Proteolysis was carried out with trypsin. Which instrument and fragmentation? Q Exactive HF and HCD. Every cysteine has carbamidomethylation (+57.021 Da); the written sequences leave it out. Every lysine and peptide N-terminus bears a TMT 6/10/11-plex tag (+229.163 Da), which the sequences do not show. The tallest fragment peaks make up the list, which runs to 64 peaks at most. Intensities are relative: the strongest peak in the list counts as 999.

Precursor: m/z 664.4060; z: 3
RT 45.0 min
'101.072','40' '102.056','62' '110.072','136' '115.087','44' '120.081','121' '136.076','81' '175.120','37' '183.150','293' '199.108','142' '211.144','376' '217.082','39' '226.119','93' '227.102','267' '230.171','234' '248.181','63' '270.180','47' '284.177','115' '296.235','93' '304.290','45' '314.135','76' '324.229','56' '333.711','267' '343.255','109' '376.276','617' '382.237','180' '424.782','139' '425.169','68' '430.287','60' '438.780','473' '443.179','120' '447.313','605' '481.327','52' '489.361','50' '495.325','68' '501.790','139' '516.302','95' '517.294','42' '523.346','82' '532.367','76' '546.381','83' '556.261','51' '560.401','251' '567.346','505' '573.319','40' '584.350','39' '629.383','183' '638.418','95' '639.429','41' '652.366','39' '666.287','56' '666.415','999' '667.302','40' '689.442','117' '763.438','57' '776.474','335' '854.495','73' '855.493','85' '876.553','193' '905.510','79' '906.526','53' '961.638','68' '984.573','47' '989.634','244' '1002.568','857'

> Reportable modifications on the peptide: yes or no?
No, there is none to report.

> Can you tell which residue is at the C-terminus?
Lysine [K].

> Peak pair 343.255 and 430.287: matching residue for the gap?
Taking the difference yields 87.032, in agreement with serine (S), residue mass 87.032.

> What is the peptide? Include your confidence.
LSHVPLIPESEIAK (confidence 0.99)

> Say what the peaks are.
- 376.276: y1
- 447.313: y2
- 560.401: y3
- 689.442: y4
- 776.474: y5
- 905.510: y6
- 1002.568: y7
- 501.790: y7++
- 343.255: b1
- 430.287: b2
- 567.346: b3
- 284.177: b3++
- 666.415: b4
- 333.711: b4++
- 382.237: b5++
- 876.553: b6
- 438.780: b6++
- 989.634: b7
- 495.325: b7++
- 638.418: a4
- 961.638: a7
- 183.150: int(PL-CO)
- 199.108: int(PE-CO)
- 211.144: int(PL)
- 217.082: int(ES)
- 227.102: int(PE)
- 314.135: int(PES)
- 324.229: int(PLI)
- 443.179: int(PESE)
- 556.261: int(PESEI)
- 102.056: E immonium
- 110.072: H immonium
- 230.171: cleaved tag